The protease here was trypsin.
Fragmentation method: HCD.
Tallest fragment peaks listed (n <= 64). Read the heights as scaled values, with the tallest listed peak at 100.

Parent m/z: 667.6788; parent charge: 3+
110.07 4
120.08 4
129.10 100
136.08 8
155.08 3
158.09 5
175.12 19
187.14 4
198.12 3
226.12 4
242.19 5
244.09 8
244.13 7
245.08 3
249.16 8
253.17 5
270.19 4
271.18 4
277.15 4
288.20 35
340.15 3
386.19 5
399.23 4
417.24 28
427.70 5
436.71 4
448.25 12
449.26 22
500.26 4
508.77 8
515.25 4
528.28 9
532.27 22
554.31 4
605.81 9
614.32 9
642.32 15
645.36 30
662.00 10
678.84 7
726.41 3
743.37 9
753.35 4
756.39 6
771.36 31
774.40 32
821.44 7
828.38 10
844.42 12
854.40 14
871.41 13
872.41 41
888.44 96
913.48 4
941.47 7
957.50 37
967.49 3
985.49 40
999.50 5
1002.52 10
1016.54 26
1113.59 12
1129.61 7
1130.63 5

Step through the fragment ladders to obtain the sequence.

Precursor record: m/z 667.6788 | charge 3+ | neutral mass 2000.015 Da.

y series, read from the C-terminus, starting from water plus a proton (19.018):
y1 175.12: +156.10 = R
y2 288.20: +113.08 = L/I
y3 417.24: +129.04 = E
y4 532.27: +115.03 = D
y5 645.36: +113.09 = L/I
y6 774.40: +129.04 = E
y7 888.44: +114.04 = N
y8 1016.54: +128.10 = K
y9 1129.61: +113.07 = L/I
Last y ion to whole peptide (MH+): 871.41 = a gap, left open

b ions in order from the N-terminus, measured from a proton (1.007):
b2 270.19: +269.18 = possibly L/I + R (order not shown)
b3 399.23: +129.04 = E
b4 528.28: +129.05 = E
b5 642.32: +114.04 = N
b6 771.36: +129.04 = E
b7 872.41: +101.05 = T
b8 985.49: +113.08 = L/I
b9 1113.59: +128.10 = K

Together the steps give [269.18]EENETLKNELDELR, with each open stretch written as its mass. I and L are not distinguished.

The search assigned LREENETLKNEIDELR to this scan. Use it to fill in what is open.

LR accounts for the 269.18 gap (calc. 269.185).
The whole peptide comes to 2000.017 Da, against 2000.015 measured.

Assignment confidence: secure, 99%
Explained peaks: 158.09 -> y1-17; 175.12 -> y1; 242.19 -> int. LK; 244.09 -> int. EN; 245.08 -> int. DE; 253.17 -> b2-17; 270.19 -> b2; 271.18 -> y2-17; 288.20 -> y2; 386.19 -> b6^2+; 399.23 -> b3; 417.24 -> y3; 427.70 -> b7-18^2+; 436.71 -> b7^2+; 500.26 -> y8-17^2+; 508.77 -> y8^2+; 515.25 -> y4-17; 528.28 -> b4; 532.27 -> y4; 605.81 -> b10-17^2+; 614.32 -> b10^2+; 642.32 -> b5; 645.36 -> y5; 662.00 -> parent-17^3+; 678.84 -> b11^2+; 743.37 -> a6; 753.35 -> b6-18; 756.39 -> y6-18; 771.36 -> b6; 774.40 -> y6; 844.42 -> a7; 854.40 -> b7-18; 871.41 -> y7-17; 872.41 -> b7; 888.44 -> y7; 957.50 -> a8; 967.49 -> b8-18; 985.49 -> b8; 999.50 -> y8-17; 1016.54 -> y8; 1113.59 -> b9; 1129.61 -> y9